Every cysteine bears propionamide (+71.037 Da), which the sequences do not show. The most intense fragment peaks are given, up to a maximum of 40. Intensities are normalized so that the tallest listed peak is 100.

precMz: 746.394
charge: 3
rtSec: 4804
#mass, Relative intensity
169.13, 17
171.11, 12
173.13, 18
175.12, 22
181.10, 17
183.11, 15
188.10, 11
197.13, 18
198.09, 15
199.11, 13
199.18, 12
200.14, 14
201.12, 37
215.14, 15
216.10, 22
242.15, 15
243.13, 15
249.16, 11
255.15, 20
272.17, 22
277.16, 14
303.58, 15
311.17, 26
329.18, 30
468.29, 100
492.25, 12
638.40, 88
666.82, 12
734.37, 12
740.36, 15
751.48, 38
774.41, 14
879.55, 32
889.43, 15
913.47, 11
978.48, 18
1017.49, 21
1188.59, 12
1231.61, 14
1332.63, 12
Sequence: NTIYLFSM[+15.9949]DGSIQIGIPVPR
Est. probability: 0.90
Chemical formula: C101H161N25O30S
Monoisotopic mass: 2236.1562 Da
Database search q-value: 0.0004
Stretches of unproven order: N1-T2, L5-I12, G15-I16, P17-V18
Annotation: 169.13 (int. PV-CO), 171.11 (int. IG), 173.13 (int. SI-CO), 175.12 (y1+), 183.11 (int. SI-H2O), 188.10 (a2+), 197.13 (int. PV), 198.09 (b2-H2O+), 201.12 (int. SI), 215.14 (int. TI), 216.10 (b2+), 242.15 (int. IQ), 249.16 (int. IY-CO), 255.15 (y2-NH3+), 272.17 (y2+), 277.16 (int. IY), 311.17 (b3-H2O+), 329.18 (b3+), 468.29 (y4+), 492.25 (b4+), 638.40 (y6+), 751.48 (y7+), 879.55 (y8+)

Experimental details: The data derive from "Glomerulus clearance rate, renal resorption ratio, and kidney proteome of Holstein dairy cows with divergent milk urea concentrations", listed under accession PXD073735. Organism of origin: Bos taurus. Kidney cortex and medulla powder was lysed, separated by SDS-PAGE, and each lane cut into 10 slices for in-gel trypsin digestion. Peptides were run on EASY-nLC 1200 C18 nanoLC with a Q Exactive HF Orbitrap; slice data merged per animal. The sample: strain: German Holstein; material: kidney cortex and medulla; medium: total mixed ration, 15% crude protein. The proteins underwent trypsin digestion. MS/MS acquired on Q Exactive HF.